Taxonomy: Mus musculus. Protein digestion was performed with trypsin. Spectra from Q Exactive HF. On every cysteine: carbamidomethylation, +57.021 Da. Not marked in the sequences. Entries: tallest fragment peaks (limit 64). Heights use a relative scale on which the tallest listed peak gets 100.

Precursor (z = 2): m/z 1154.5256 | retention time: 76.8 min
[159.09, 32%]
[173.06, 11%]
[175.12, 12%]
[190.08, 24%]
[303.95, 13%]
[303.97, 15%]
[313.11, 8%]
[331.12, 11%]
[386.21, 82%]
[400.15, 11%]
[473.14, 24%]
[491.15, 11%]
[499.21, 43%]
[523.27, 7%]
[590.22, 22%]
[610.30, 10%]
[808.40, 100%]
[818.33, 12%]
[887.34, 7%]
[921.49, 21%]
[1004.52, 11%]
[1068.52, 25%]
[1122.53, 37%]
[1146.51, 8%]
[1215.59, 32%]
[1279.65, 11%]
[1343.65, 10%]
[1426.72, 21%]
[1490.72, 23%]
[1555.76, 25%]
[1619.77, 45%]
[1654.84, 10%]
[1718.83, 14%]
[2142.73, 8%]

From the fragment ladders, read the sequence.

Precursor m/z = 1154.5256, charge = 2+, neutral mass = 2307.037 Da.

Series: y; read from: C-terminus; start: water plus a proton (19.018):
y1 175.12: +156.10 = R
y3 386.21: +211.09 = a mass that would fit N + P
y4 523.27: +137.06 = H
y5 610.30: +87.03 = S
y7 808.40: +198.10 = a mass that would fit P + T
y8 921.49: +113.09 = L/I
y9 1068.52: +147.03 = M(+15.99)
y10 1215.59: +147.07 = F
y11 1343.65: +128.06 = Q
y12 1490.72: +147.07 = F
y13 1619.77: +129.05 = E
y14 1718.83: +99.06 = V
Remainder from the last y ion to MH+: 589.21 = an open gap

b-ion series, N-terminus onward, starting at 1.007 (a proton):
b 331.12: +330.11 = an open gap
b 491.15: +160.03 = C(+57.02)
b 590.22: +99.07 = V
b 818.33: +228.11 = a mass that would fit D + L/I, or E + V, or M + P

Partial sequence: {330.11}CVVEFQFM[Oxidation]L{198.10}SH{211.09}R. L is written for L/I.

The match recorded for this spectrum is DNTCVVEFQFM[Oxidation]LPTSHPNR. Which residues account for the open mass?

- DNT: calculated 330.118, observed 330.11
- PT: calculated 198.100, observed 198.10
- PN: calculated 211.096, observed 211.09
The whole peptide comes to 2307.041 Da, against 2307.037 measured.

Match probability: 0.99
Peak labels: 808.40 (y7) | 386.21 (y3) | 1619.77 (y13) | 1122.53 (parent-CH4SO++) | 1215.59 (y10) | 1555.76 (y13-CH4SO) | 1068.52 (y9) | 473.14 (b4-H2O) | 1490.72 (y12) | 590.22 (b5) | 921.49 (y8) | 1426.72 (y12-CH4SO) | 1718.83 (y14) | 818.33 (b7) | 175.12 (y1) | 491.15 (b4) | 1279.65 (y11-CH4SO) | 331.12 (b3) | 610.30 (y5) | 1654.84 (y14-CH4SO) | 1343.65 (y11) | 313.11 (b3-H2O) | 523.27 (y4)